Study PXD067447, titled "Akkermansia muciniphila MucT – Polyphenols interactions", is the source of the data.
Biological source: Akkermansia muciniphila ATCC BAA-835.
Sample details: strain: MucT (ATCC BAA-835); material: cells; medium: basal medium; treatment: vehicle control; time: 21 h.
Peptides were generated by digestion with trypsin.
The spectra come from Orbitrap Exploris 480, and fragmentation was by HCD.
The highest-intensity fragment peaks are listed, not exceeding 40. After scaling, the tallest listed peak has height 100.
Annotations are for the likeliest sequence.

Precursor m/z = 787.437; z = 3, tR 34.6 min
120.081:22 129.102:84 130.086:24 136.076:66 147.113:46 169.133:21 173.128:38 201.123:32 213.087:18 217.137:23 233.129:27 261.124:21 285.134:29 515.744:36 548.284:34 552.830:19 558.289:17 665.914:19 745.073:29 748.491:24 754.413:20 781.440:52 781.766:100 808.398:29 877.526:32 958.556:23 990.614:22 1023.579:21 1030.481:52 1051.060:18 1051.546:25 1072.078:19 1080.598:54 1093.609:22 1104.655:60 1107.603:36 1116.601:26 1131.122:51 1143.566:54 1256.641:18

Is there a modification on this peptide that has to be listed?
No.

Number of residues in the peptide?
Its length is 20 residues.

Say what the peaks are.
y1 +K 147.113, y6 748.491, y7 +E 877.526, y8 +L 990.614, y9 +N 1104.655, y9^2+ 552.830, y11^2+ +LI 665.914, y16^2+ 958.556, y18^2+ +DE 1080.598, y19^2+ +T 1131.122, y19^3+ 754.413, b2 +VT 201.123, b9 1030.481, b9^2+ 515.744, b10 +L 1143.566, b11 +I 1256.641, b18^2+ 1051.060, b19^2+ +L 1107.603, y1-H2O 129.102, y1-NH3 130.086, y18-NH3^2+ 1072.078, a2 173.128, precursor-H2O^3+ 781.440, precursor-NH3^3+ 781.766, imm. F 120.081

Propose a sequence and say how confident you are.
* VTDETVRNDLINLEKRGFLK 99%